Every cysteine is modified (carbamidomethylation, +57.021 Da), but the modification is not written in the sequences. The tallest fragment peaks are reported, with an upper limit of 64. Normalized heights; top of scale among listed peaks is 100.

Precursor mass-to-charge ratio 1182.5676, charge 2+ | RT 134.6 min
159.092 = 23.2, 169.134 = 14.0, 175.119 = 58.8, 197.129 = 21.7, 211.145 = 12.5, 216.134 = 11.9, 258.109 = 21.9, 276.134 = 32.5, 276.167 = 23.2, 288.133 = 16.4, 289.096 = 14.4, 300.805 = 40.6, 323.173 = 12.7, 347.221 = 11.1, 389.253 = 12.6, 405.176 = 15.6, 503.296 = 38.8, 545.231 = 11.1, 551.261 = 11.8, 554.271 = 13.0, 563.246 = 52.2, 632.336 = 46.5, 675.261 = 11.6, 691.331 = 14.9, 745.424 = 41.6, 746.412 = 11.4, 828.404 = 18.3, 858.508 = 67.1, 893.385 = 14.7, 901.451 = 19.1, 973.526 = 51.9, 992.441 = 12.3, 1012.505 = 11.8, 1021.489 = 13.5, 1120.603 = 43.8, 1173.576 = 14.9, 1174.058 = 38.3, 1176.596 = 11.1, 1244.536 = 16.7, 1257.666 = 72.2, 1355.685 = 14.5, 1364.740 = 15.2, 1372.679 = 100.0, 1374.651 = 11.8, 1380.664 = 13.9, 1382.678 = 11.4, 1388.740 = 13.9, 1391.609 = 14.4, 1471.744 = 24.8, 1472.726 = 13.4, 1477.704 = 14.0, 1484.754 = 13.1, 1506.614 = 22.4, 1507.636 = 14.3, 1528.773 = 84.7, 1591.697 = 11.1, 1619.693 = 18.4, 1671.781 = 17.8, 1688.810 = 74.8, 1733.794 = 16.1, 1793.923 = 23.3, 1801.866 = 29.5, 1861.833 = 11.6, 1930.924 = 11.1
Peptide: ASFQELCGVDHFDIIENLTR (0.99)
Chemical formula: C103H158N28O34S
Calculated monoisotopic mass: 2363.1216 Da
Precursor error: -0.4 ppm
Intensity explained: 73%
Bond coverage: 16 of 19
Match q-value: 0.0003
Taxon: Rattus norvegicus
Neutral mass: 2363.121 Da
Fragment ions: y1 at 175.119 | internal QE at 258.109 | internal FQ at 276.134 | y2 at 276.167 | b3-18 at 288.133 | y3 at 389.253 | internal FQE at 405.176 | y4 at 503.296 | b5-18 at 545.231 | b5 at 563.246 | y5 at 632.336 | y6 at 745.424 | y7 at 858.508 | b8 at 893.385 | y15^2+ at 901.451 | y8 at 973.526 | b9 at 992.441 | y17-17^2+ at 1021.489 | y9 at 1120.603 | precursor-18^2+ at 1173.576 | precursor-17^2+ at 1174.058 | b11 at 1244.536 | y10 at 1257.666 | y11-17 at 1355.685 | y11 at 1372.679 | b12 at 1391.609 | y12 at 1471.744 | b13 at 1506.614 | y13 at 1528.773 | b14 at 1619.693 | y14-17 at 1671.781 | y14 at 1688.810 | y15 at 1801.866 | b16 at 1861.833 | y16 at 1930.924

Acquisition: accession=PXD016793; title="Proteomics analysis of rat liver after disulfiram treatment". Species: Rattus norvegicus. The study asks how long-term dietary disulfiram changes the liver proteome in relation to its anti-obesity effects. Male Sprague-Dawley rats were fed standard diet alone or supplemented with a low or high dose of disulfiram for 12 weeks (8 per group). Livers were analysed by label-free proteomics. Recorded for this sample: strain: Sprague-Dawley; material: liver; treatment: disulfiram; dose: 100 mg/kg body weight; medium: standard diet; time: 12 weeks. Digestion: trypsin. The spectra come from Q Exactive, and fragmentation was by HCD.